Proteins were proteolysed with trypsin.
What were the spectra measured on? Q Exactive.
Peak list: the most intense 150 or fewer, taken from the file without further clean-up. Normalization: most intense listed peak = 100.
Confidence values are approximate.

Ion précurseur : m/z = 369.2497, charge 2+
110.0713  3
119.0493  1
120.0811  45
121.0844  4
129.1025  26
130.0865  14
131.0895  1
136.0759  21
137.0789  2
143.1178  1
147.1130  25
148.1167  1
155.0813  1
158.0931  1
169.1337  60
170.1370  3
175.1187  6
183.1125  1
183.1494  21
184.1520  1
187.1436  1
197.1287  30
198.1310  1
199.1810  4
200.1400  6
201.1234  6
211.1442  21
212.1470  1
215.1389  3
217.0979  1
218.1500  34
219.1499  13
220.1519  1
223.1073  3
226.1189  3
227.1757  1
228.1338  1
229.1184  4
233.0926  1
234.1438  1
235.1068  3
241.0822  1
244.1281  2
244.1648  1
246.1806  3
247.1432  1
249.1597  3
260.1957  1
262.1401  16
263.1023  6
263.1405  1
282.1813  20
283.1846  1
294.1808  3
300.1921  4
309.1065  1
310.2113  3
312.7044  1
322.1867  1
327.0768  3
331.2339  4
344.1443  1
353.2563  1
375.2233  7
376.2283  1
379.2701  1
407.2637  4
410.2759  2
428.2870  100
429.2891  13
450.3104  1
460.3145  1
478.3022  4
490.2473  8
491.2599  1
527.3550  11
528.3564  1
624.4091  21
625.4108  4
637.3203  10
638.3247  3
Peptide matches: {"IPVPIAK": "99%"}
Mods: none; Chemical formula: C36H64N8O8; Calculated mass: 736.4847 Da; Error: +0.2 ppm; Share of listed intensity explained: 69%; Cleavages seen: 6 of 6
Identified fragments: 428.2870 y4; 169.1337 PV-CO internal; 218.1500 y2; 197.1287 PV internal; 129.1025 y1-H2O; 147.1130 y1; 624.4091 y6; 211.1442 b2; 183.1494 a2; 282.1813 PIA internal; 130.0865 y1-NH3; 429.2891 y4 M+1; 527.3550 y5; 200.1400 y2-H2O; 201.1234 y2-NH3; 407.2637 b4; 478.3022 PVPIA internal; 331.2339 y3; 625.4108 y6 M+1; 170.1370 PV-CO internal M+1; 294.1808 PVP internal; 310.2113 b3; 410.2759 y4-H2O; 312.7044 y6++; 379.2701 a4; 198.1310 PV internal M+1; 528.3564 y5 M+1; 131.0895 y1-NH3 M+1; 212.1470 b2 M+1; 184.1520 a2 M+1; 283.1846 PIA internal M+1; 148.1167 y1 M+1